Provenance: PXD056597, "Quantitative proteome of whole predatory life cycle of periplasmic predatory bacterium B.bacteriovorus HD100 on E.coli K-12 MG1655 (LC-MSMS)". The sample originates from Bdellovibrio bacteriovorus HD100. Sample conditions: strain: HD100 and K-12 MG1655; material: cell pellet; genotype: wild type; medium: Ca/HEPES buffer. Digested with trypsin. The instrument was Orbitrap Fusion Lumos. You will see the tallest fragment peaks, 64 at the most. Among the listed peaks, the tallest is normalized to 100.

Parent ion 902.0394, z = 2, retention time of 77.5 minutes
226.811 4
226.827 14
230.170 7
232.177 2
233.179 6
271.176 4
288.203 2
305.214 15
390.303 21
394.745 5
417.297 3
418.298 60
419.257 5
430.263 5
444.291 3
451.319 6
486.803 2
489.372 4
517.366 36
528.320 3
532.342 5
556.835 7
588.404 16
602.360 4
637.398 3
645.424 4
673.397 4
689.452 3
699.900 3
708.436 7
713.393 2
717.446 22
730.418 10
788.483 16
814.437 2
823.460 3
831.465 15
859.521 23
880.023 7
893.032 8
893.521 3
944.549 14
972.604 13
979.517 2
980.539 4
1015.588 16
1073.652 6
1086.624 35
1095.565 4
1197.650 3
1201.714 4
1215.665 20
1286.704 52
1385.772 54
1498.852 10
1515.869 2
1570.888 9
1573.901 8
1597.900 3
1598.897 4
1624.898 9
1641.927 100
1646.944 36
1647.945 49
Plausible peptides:
1. [TMTpro]-LVAEAALTGAGTGVIR (99%)
PTMs: a TMTpro tag on the N-terminus
Organism: Bdellovibrio bacteriovorus
Precursor neutral mass: 1802.064 Da
Matched peaks:
ion	m/z
y2-NH3	271.176
y2	288.203
tag ion	305.214
a1	390.303
b1	418.298
y4	444.291
a2	489.372
b2	517.366
b3	588.404
y6	602.360
y7	673.397
a4	689.452
y8-NH3	713.393
b4	717.446
y8	730.418
b5	788.483
y9-NH3	814.437
y9	831.465
b6	859.521
precursor-H2O^2+	893.032
precursor-NH3^2+	893.521
y10	944.549
b7	972.604
y11	1015.588
b8	1073.652
y12	1086.624
y13-H2O	1197.650
b10	1201.714
y13	1215.665
y14	1286.704
y15	1385.772
b14	1515.869